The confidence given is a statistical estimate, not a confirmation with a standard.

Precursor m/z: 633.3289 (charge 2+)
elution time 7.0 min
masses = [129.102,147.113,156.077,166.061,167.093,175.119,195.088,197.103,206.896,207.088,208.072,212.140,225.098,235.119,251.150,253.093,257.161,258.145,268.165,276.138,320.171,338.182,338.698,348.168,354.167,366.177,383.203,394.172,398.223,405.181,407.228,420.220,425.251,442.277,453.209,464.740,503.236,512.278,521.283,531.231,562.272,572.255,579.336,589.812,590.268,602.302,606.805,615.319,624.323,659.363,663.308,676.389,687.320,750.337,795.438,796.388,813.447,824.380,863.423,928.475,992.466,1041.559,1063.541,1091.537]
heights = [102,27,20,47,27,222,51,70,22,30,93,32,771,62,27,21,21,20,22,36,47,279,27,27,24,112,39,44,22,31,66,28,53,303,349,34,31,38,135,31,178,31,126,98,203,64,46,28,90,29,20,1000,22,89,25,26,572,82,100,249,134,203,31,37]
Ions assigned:
y1+ +R	175.119
y4+ +PAV	442.277
y5+ +H	579.336
y6+ +P	676.389
y6++	338.698
y7+ +H	813.447
y7++	407.228
y8+ +D	928.475
y8++	464.740
y9+ +L	1041.559
y9++	521.283
y10++ +H	589.812
b2+ +SH	225.098
b3+ +L	338.182
b4+ +D	453.209
b5+ +H	590.268
b6+ +P	687.320
b7+ +H	824.380
b9+ +PA	992.466
b10+ +V	1091.537
y2-NH3+	257.161
y4-NH3+	425.251
y6-NH3+	659.363
y9-H2O++	512.278
b2-H2O+	207.088
b3-H2O+	320.171
b5-H2O+	572.255
a2+	197.103
a5+	562.272
a7+	796.388
a10+	1063.541
precursor-H2O++	624.323
internal HP	235.119
internal HL	251.150
internal DH	253.093
internal PAV	268.165
internal HLD	366.177
internal HLDH	503.236
Leading candidate: SHLDHPHPAVR, 0.99
Modifications: none; Elemental formula: C55H84N20O15; Theoretical neutral mass: 1264.6425 Da; Precursor error: +0.6 ppm; Share of listed intensity explained: 84%; Backbone bonds with an ion: 9 of 10; From protein: NACHT, LRR and PYD domains-containing protein 4 (NLRP4, Q96MN2); Neutral mass: 1264.643 Da
Likely also present: M[Oxidation]KELSQDSTGR (2+, m/z 634.30): b2+ 276.138, b3+ 405.181, y4+ 420.220, y6+ 663.308, y7+ 750.337, y8+ 863.423

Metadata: Sample from Homo sapiens. Conditions of this sample: material: oocyte (single cell); time: metaphase II; treatment: in vivo maturation. Protease for the digest: trypsin. Note that the data were acquired on Q Exactive HF with HCD fragmentation.